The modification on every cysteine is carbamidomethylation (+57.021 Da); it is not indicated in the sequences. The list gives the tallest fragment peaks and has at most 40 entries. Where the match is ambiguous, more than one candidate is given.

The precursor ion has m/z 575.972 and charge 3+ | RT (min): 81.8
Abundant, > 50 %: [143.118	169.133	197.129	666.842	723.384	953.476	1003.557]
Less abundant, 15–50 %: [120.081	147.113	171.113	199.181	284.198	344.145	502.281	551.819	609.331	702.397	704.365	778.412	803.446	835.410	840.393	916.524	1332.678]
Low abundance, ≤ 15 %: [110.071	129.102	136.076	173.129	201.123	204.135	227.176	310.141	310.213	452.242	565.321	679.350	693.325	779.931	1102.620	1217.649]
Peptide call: unidentified

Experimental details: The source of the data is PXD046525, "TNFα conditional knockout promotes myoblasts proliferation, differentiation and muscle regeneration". Material from Mus musculus was analysed. Recorded for this sample: material: primary myoblasts; genotype: floxed control (Tnf flox); time: 2 days differentiation; extract: cytoplasmic protein fraction. Digestion enzyme: trypsin. Setup: Orbitrap Exploris 480, HCD.